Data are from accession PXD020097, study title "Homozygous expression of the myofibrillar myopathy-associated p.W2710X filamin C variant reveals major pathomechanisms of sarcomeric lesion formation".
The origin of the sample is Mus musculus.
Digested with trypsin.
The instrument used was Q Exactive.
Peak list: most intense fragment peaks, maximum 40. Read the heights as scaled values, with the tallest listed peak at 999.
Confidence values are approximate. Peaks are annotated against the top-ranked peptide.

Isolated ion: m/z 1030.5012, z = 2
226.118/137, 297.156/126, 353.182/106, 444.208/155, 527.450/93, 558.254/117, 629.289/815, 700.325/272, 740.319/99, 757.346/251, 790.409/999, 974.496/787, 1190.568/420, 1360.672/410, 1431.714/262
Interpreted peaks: b2-H2O = 226.118; b3-H2O = 297.156; int. PPSA = 353.182; b4 = 444.208; b5 = 558.254; b6 = 629.289; b7 = 700.325; b8-NH3 = 740.319; b8 = 757.346; y7 = 790.409; y9 = 974.496; y11 = 1190.568; y13 = 1360.672; y14 = 1431.714
Candidate sequences: {"(+57.02)-VSAENAAGLSEPSPPSAYQK": 0.40}
Observed mass: 2058.988 Da